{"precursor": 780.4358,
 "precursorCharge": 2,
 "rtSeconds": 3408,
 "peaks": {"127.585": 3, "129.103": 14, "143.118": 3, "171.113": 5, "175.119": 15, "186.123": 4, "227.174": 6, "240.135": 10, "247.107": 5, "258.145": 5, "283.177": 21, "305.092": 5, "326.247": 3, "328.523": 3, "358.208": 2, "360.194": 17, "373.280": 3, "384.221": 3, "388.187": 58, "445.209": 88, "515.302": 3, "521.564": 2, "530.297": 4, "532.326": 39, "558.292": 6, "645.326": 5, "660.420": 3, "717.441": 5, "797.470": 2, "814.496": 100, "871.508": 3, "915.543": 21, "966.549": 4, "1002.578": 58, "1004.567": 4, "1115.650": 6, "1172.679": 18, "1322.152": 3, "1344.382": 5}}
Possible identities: {"[Gln->pyro-Glu]-QYIGLSTPGKPFLR": "99%"}
Modifications: cyclisation to pyroglutamate on the N-terminus; Elemental formula: C74H114N18O19; Monoisotopic mass: 1558.8508 Da; Bonds covered: 9 of 13; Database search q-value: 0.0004; Protein: Carrier domain-containing protein (SMACR_07671, A0A8S9A141); Position in protein: 506-519; Taxon: Sordaria macrospora
Ion assignments: 814.496 -> y7, 445.209 -> b4, 1002.578 -> y9, 388.187 -> b3, 532.326 -> y4, 283.177 -> int PGK, 915.543 -> y8, 1172.679 -> y11, 360.194 -> a3, 175.119 -> y1, 240.135 -> int GLS-H2O, 558.292 -> b5, 1115.650 -> y10, 717.441 -> y6, 247.107 -> a2, 258.145 -> int GLS, 645.326 -> b6, 171.113 -> int IG, 530.297 -> a5, 186.123 -> int GK, 515.302 -> y4-NH3, 660.420 -> y5, 143.118 -> int IG-CO, 797.470 -> y7-NH3

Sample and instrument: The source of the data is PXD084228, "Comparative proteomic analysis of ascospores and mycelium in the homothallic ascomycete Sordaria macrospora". Material from Sordaria macrospora was analysed. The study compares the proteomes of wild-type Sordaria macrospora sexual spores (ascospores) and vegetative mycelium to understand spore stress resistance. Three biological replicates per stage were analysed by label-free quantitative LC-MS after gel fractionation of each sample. The sample: genotype: wild type; medium: SWG medium. The protease used was trypsin. The instrument was Q Exactive HF, and the fragmentation method was HCD.